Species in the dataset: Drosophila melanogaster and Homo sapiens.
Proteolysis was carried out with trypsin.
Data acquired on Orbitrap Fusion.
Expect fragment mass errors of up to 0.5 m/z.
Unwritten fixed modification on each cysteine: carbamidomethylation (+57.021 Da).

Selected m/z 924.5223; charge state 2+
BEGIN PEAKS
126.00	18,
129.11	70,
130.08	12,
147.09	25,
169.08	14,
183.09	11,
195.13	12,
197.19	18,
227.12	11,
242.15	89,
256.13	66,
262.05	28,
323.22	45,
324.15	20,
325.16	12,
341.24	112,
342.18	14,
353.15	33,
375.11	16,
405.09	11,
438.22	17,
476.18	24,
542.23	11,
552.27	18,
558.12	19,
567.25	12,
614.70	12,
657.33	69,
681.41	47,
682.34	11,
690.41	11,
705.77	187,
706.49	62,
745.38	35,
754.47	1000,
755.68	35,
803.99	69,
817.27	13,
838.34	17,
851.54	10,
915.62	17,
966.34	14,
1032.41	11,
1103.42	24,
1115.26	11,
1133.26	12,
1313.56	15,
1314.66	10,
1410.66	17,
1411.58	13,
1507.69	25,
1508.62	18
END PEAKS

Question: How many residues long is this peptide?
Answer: 16 amino acid residues.

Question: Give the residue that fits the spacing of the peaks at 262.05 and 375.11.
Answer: The gap equals 113.06 and corresponds to leucine or isoleucine (L/I), which has a residue mass of 113.08.

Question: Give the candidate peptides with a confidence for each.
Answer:
1. LKVPPPIHQFSQTLDK, secure, 99%

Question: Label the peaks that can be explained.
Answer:
129.11: y1-H2O
147.09: y1
242.15: b2
262.05: y2
323.22: b3-H2O
341.24: b3
375.11: y3
476.18: y4
657.33: y11++
705.77: y12++
745.38: b7
754.47: y13++
803.99: y14++
838.34: y7
1103.42: y9
1507.69: y13
1508.62: y13 isotope

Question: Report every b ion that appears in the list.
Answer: b2, b3 and b7.

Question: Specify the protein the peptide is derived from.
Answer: Large ribosomal subunit protein eL8 (RpL7A, P46223, Drosophila melanogaster), residues 79 to 94.

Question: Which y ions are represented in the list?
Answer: y1, y2, y3, y4, y7, y9, y11, y12, y13 and y14.

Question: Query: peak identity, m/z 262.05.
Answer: m/z 262.05 corresponds to y2, i.e. the last 2 residues (DK), charge 1+.